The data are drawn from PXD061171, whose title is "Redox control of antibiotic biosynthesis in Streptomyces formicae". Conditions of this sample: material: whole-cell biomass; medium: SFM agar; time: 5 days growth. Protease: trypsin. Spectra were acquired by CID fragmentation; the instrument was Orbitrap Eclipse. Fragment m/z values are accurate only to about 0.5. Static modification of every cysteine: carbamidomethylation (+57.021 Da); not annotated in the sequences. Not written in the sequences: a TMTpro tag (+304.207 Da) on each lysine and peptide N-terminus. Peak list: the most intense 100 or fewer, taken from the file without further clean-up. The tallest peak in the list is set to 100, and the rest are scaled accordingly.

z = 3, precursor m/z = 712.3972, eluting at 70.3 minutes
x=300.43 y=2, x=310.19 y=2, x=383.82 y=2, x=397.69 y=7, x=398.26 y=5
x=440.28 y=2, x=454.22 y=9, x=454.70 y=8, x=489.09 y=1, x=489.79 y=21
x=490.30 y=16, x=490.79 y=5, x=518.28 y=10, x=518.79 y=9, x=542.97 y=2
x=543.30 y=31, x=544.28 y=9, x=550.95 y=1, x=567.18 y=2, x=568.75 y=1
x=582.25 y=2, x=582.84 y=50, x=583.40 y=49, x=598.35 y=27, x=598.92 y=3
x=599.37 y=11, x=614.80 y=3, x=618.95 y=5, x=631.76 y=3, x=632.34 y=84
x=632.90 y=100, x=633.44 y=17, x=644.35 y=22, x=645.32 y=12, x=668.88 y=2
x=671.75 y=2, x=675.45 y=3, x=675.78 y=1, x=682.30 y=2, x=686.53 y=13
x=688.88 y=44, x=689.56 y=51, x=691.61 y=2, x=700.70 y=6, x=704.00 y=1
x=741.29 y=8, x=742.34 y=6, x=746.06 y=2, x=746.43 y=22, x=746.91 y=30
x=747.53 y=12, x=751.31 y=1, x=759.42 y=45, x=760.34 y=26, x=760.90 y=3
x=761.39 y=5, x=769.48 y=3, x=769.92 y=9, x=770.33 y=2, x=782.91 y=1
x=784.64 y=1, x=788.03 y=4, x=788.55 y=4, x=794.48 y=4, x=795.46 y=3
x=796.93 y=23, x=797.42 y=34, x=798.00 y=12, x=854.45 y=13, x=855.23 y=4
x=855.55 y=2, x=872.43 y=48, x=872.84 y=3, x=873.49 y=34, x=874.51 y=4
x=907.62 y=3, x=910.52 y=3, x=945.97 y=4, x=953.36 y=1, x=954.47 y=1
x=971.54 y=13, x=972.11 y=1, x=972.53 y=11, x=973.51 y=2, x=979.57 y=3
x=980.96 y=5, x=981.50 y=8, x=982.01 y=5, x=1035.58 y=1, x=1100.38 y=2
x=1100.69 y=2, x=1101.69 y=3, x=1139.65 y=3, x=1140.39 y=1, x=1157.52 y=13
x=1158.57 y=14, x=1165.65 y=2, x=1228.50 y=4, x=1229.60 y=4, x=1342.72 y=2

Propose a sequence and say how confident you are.
HGVPVLAGEVIDTPEAAR - firm, 99%

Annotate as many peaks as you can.
- y5, 543.30
- y6, 644.35
- y7, 759.42
- y8, 872.43
- y9, 971.54
- y11, 1157.52
- y12, 1228.50
- y12^2+, 614.80
- y15^2+, 769.48
- b3, 598.35
- b5, 794.48
- b6, 907.62
- b6^2+, 454.22
- b7^2+, 489.79
- b8^2+, 518.28
- b9^2+, 582.84
- b10^2+, 632.34
- b11^2+, 688.88
- b12^2+, 746.91
- b13^2+, 797.42
- b17^2+, 981.50
- y7-H2O, 741.29
- y8-H2O, 854.45
- b13-H2O^2+, 788.03
- y5 iso1, 544.28
- y6 iso1, 645.32
- y7 iso1, 760.34

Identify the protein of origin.
Succinate--CoA ligase [ADP-forming] subunit beta (sucC, A0A291QEH8), residues 15 to 32.

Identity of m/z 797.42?
The m/z 797.42 peak is b13^2+, meaning the first 13 residues (HGVPVLAGEVIDT), charge 2+.

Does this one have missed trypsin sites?
Missed cleavages: none.

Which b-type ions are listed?
b3, b5, b6, b7, b8, b9, b10, b11, b12, b13 and b17.